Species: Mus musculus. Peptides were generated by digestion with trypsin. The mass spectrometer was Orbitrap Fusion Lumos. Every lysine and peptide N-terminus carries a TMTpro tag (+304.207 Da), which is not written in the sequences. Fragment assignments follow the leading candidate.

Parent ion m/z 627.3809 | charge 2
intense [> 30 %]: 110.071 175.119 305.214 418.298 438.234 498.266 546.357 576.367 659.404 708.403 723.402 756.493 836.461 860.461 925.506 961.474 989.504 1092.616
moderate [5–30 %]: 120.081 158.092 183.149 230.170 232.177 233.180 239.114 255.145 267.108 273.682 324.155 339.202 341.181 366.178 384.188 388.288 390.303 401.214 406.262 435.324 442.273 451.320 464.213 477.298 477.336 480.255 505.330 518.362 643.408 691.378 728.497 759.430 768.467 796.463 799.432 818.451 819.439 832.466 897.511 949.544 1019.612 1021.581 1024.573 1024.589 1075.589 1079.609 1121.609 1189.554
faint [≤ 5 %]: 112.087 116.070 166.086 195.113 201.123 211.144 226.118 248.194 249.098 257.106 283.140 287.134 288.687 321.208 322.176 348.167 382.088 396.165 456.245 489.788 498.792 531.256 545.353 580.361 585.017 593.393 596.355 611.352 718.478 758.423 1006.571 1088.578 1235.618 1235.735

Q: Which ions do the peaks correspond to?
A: 546.357 is b2+; 418.298 is b1+; 498.266 is y4+; 708.403 is y6+; 175.119 is y1+; 756.493 is b4+; 305.214 is cleaved tag; 836.461 is y7+; 728.497 is a4+; 390.303 is a1+; 819.439 is y7-NH3+; 384.188 is y3-NH3+; 643.408 is b3+; 324.155 is int. PPE; 518.362 is a2+; 818.451 is y7-H2O+; 480.255 is y4-H2O+; 401.214 is y3+; 691.378 is y6-NH3+; 158.092 is y1-NH3+; 339.202 is int. QPL; 611.352 is y5+; 112.087 is imm. R-NH3; 287.134 is y2-NH3+

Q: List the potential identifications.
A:
1. LQPLPPER (confidence 99%)

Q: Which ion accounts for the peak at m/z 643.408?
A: The peak at m/z 643.408 belongs to b3+, i.e. the first 3 residues (LQP), charge 1+.

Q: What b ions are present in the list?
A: b1, b2, b3 and b4.

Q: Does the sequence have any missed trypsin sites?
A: None were missed.

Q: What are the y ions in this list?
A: y1, y3, y4, y5, y6 and y7.